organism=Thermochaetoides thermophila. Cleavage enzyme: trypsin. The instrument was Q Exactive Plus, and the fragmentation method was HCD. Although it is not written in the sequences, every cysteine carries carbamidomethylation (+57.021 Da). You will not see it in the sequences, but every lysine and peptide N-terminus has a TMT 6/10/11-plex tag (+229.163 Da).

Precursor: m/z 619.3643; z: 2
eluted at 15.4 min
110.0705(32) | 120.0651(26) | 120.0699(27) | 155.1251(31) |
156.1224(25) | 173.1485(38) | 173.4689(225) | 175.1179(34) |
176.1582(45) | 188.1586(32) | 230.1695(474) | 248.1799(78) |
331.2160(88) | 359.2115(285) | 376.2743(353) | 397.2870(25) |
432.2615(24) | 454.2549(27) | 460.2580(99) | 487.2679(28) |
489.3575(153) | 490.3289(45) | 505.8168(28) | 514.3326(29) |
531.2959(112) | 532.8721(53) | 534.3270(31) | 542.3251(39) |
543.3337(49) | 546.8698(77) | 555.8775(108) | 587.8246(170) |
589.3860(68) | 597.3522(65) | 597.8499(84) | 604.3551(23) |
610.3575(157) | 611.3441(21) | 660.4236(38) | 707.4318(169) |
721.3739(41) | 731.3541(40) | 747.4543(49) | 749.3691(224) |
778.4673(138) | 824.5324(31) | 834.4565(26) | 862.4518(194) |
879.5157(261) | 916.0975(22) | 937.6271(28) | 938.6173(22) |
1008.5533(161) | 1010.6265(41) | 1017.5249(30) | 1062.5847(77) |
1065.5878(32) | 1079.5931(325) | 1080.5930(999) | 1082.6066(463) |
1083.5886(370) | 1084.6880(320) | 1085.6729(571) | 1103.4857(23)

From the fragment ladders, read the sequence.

The precursor is at m/z 619.3643, its charge is 2+, and its neutral mass is 1236.714 Da.

We read the y series from the C-terminus, starting from water plus a proton (19.018):
y1 376.2743: +357.2565 = K(+229.16)
y2 489.3575: +113.0832 = L/I
y4 707.4318: +218.0743 = tentatively A + M(+15.99), or M + S, order unknown
y5 778.4673: +71.0355 = A
y6 879.5157: +101.0484 = T
Mass difference, last y ion to MH+: 358.21 = E with the terminal +229.16

Here is the b series, read from the N-terminus and starting from a proton (1.007):
b1 359.2115: +358.2042 = E with the terminal +229.16
b2 460.2580: +101.0465 = T
b3 531.2959: +71.0379 = A
b5 749.3691: +218.0732 = tentatively A + M(+15.99), or M + S, order unknown
b6 862.4518: +113.0827 = L/I
The last b ion falls 357.26 short of MH+ minus water, which corresponds to K(+229.16)

Reading, N- to C-terminus: ETA[218.0732 Da]LK (unresolved stretches are given as masses). Mass does not tell L from I, so L stands for either.

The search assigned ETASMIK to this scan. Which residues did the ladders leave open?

218.0732 = SM (calculated 218.073)
The whole peptide comes to 1236.715 Da, against 1236.714 measured.

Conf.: 0.95
Assignments: 230.17 (intact tag) | 331.22 (a(1)) | 359.21 (b(1)) | 376.27 (y(1)) | 432.26 (a(2)) | 460.26 (b(2)) | 489.36 (y(2)) | 531.30 (b(3)) | 610.36 (precursor-H2O++) | 707.43 (y(4)) | 721.37 (a(5)) | 731.35 (b(5)-H2O) | 749.37 (b(5)) | 778.47 (y(5)) | 834.46 (a(6)) | 862.45 (b(6)) | 879.52 (y(6))